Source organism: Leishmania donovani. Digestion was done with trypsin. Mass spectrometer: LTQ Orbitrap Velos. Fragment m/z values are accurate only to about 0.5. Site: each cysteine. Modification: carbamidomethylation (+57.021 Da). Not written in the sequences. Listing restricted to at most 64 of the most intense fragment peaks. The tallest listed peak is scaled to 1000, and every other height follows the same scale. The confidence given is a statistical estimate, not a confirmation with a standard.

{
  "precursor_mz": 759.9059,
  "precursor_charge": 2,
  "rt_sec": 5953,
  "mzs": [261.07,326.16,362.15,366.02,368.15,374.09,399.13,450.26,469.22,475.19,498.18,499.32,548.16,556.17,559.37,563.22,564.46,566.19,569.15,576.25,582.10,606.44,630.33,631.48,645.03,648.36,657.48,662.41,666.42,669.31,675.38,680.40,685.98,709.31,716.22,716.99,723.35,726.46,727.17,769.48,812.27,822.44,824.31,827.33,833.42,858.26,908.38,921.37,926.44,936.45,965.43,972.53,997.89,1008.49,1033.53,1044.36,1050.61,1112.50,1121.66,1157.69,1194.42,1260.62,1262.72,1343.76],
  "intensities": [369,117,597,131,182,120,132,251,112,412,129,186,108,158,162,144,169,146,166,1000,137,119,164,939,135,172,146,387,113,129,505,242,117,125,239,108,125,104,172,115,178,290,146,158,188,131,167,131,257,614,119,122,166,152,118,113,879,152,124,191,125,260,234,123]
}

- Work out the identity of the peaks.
  261.07 y2, 362.15 y3, 469.22 b5, 475.19 y4, 566.19 b6-NH3, 576.25 y5, 631.48 y11 2+, 669.31 a7, 675.38 y6, 822.44 y7, 827.33 b8-NH3, 926.44 b9-NH3, 936.45 y8, 1033.53 y9-NH3, 1044.36 b10, 1050.61 y9, 1157.69 b11

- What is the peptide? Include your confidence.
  {"IGSPNNNFVTLTNK": 0.99}

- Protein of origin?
  Leucine Rich repeats (2 copies) family protein (CGC20_34900, A0A504XHY0), residues 688 to 701; the same sequence is also encoded elsewhere (other genes: 1).

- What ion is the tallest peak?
  Ion y5 is the peak at m/z 576.25: the last 5 residues (TLTNK), charge 1+.

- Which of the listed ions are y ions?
  y2, y3, y4, y5, y6, y7, y8, y9 and y11.